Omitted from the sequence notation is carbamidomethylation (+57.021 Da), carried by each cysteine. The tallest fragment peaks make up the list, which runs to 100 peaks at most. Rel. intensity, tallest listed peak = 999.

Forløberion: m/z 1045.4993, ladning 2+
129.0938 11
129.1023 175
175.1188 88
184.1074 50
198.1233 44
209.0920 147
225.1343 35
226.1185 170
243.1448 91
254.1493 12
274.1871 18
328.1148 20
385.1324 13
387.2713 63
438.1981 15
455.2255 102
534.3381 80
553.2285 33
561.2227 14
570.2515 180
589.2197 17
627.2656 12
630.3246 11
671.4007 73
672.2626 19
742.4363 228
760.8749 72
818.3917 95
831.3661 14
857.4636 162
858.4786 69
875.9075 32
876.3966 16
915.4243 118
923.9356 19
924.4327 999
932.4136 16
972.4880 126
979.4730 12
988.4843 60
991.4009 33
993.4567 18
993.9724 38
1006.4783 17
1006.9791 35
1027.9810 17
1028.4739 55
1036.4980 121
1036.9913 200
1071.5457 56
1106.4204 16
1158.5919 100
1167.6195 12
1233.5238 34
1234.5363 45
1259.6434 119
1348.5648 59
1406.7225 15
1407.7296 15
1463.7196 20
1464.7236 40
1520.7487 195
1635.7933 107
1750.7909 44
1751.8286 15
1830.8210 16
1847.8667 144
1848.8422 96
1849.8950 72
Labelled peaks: 175.1188 (y1); 274.1871 (y2); 387.2713 (y3); 534.3381 (y4); 671.4007 (y5); 742.4363 (y6); 857.4636 (y7); 972.4880 (y8); 1071.5457 (y9); 1158.5919 (y10); 1259.6434 (y11); 630.3246 (y11(2+)); 1406.7225 (y12); 1463.7196 (y13); 1520.7487 (y14); 760.8749 (y14(2+)); 1635.7933 (y15); 818.3917 (y15(2+)); 1750.7909 (y16); 875.9075 (y16(2+)); 1847.8667 (y17); 924.4327 (y17(2+)); 988.4843 (y18(2+)); 243.1448 (b2); 455.2255 (b4); 570.2515 (b5); 627.2656 (b6); 831.3661 (b8); 932.4136 (b9); 1233.5238 (b12); 1348.5648 (b13); 1830.8210 (y17-NH3); 915.4243 (y17-H2O(2+)); 979.4730 (y18-H2O(2+)); 225.1343 (b2-H2O); 226.1185 (b2-NH3); 438.1981 (b4-NH3); 553.2285 (b5-NH3); 1036.4980 (parent-H2O(2+)); 1036.9913 (parent-NH3(2+)); 328.1148 (int. PDN(deam)); 385.1324 (int. PDN(deam)G); 1234.5363 (b12 iso1); 1407.7296 (y12 iso1)
Ranked matches:
#1 NKPDN(deam)GGFTSVDDAHFLVR, 0.99
Molecular formula: C91H136N26O31; Calculated mass: 2088.9865 Da; Backbone bonds with an ion: 18 of 18; Protein match: Histidine ammonia-lyase (HAL, P42357); Taxon: Homo sapiens; Order not shown by the fragments: none

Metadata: This sample is of Homo sapiens origin. The digesting enzyme was trypsin. The peptide ions were fragmented by HCD.